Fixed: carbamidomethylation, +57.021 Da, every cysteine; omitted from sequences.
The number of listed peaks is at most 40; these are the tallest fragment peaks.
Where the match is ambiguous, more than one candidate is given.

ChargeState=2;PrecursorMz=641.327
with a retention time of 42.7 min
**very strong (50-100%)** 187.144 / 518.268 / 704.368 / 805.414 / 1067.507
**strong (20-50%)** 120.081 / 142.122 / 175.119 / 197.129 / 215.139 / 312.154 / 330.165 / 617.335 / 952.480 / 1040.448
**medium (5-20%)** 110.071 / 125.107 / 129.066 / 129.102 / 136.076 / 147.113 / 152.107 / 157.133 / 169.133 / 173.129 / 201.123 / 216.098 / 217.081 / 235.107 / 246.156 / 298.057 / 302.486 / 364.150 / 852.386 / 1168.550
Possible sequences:
  LTDFTSVANTGR - 99%
Theoretical neutral mass: 1280.6361 Da; Explained intensity: 76%; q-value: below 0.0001; Precursor neutral mass: 1280.639 Da
Annotated peaks:
120.08 → imm. F
175.12 → y1
187.14 → a2
197.13 → b2-18
215.14 → b2
216.10 → int. NT
217.08 → int. TD
312.15 → b3-18
330.17 → b3
364.15 → int. TDF
518.27 → y5
617.34 → y6
704.37 → y7
805.41 → y8
952.48 → y9
1067.51 → y10
1168.55 → y11

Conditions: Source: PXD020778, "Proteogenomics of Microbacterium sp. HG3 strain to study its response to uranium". Taxon: Microbacterium sp. Sample details: strain: HG3. The peptides result from digestion with trypsin. Instrument = Q Exactive HF.